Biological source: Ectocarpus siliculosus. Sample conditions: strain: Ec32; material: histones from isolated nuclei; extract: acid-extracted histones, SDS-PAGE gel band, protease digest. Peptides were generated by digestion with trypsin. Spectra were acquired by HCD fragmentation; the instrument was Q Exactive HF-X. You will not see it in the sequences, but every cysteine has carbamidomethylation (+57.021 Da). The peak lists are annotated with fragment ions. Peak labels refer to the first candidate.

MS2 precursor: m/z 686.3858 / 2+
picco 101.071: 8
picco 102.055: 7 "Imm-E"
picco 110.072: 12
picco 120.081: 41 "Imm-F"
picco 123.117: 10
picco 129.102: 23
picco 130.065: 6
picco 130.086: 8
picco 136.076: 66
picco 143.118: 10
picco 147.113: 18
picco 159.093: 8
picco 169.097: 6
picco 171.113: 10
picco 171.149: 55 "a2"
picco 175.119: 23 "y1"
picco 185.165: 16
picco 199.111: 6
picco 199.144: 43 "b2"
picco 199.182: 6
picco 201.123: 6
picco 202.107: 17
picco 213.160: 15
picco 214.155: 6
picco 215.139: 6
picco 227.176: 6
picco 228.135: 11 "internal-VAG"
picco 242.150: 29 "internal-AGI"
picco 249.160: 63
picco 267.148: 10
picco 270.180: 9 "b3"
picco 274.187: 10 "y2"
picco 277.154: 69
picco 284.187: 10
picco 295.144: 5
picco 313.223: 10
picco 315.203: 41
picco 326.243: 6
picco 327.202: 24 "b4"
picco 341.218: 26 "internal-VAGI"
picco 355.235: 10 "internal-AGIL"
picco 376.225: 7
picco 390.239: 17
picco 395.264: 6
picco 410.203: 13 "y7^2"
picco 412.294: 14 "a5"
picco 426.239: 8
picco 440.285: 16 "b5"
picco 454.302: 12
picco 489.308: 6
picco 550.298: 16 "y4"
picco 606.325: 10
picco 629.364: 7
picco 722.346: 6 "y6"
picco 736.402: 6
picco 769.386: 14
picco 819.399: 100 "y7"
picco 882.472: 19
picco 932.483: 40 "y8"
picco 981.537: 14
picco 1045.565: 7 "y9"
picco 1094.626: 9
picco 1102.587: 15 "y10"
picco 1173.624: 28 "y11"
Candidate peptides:
1) VVAGILPGDFEVR, high
Modifications: none
Molecular formula: C63H102N16O18
Calculated monoisotopic mass: 1370.7558 Da
Bonds covered: 9 of 12
Protein's organism: Ectocarpus siliculosus